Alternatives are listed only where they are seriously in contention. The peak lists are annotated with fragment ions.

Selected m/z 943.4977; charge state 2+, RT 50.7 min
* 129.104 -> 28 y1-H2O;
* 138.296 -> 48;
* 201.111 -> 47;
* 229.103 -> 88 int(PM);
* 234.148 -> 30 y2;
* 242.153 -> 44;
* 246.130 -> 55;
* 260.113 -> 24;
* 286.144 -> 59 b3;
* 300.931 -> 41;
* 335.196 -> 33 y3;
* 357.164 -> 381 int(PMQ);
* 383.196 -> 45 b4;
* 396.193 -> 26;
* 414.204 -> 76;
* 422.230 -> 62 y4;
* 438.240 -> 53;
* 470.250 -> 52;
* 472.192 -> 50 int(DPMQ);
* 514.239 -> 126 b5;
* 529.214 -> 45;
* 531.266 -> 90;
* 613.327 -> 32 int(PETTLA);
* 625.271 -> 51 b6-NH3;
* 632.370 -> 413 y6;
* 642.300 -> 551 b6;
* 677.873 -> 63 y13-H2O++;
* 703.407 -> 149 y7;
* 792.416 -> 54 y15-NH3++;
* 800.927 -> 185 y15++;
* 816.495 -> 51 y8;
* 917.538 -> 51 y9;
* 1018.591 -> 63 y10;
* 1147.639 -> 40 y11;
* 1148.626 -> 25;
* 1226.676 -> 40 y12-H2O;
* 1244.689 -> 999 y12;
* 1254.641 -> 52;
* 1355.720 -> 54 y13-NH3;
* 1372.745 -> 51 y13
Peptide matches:
- LGDPMQPETTLAPLSTSK (0.99)
Modified residues: none; Chemical formula: C81H136N20O29S; Share of listed intensity explained: 85%; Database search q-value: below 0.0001; Order not shown by the fragments: L1-D3, P13-L14, S17-K18

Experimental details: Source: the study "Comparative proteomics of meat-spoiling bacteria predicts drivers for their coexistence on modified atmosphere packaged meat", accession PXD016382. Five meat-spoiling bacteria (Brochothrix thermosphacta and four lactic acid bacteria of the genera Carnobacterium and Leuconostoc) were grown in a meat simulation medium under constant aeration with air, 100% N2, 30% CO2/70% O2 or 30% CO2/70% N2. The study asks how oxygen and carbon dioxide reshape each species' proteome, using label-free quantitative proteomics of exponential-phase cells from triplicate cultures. Conditions of this sample: material: bacterial cells; medium: meat simulation medium; time: exponential growth phase. The sample was digested using trypsin. Fragmentation was carried out by HCD, with Q Exactive HF-X as the instrument.